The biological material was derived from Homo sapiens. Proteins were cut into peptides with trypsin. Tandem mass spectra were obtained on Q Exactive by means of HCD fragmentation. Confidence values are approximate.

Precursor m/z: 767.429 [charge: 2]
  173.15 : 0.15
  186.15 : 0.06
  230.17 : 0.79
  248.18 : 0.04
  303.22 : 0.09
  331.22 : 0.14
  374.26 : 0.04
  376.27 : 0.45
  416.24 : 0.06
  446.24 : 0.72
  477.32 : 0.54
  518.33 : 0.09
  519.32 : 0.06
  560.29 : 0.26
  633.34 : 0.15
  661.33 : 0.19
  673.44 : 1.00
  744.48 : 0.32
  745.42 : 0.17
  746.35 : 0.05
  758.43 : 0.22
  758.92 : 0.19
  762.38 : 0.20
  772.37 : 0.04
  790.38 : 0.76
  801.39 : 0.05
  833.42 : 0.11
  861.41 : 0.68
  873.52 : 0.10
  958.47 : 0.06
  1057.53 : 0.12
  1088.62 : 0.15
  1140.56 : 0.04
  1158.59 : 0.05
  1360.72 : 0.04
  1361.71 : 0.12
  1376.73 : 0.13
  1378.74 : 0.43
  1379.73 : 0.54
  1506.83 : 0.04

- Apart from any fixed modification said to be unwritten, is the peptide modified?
  The answer is yes: a TMT 6/10/11-plex tag on the N-terminus and a TMT 6/10/11-plex tag on K10.

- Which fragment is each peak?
  y1 +K(tmt) at 376.27; y2 +T at 477.32; y4 +PV at 673.44; y5 +A at 744.48; y6 +E at 873.52; y8 +NT at 1088.62; b1 +(tmt)-T at 331.22; b2 +D at 446.24; b3 +N at 560.29; b4 +T at 661.33; b5 +E at 790.38; b6 +A at 861.41; b7 +P at 958.47; b8 +V at 1057.53; b9 +T at 1158.59; b5-H2O at 772.37; b9-H2O at 1140.56; a1 at 303.22; a4 at 633.34; a5 at 762.38; a6 at 833.42; precursor-H2O^2+ at 758.43; precursor-NH3^2+ at 758.92; intact tag at 230.17

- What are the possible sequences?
  (tmt)-TDNTEAPVTK(tmt) (confidence 0.99)

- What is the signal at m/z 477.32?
  The peak at m/z 477.32 is y2: the last 2 residues (TK), charge 1+.

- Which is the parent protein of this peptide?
  Sodium-dependent phosphate transport protein 2B (SLC34A2, O95436), residues 38 to 47.

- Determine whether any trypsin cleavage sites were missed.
  Count: 0.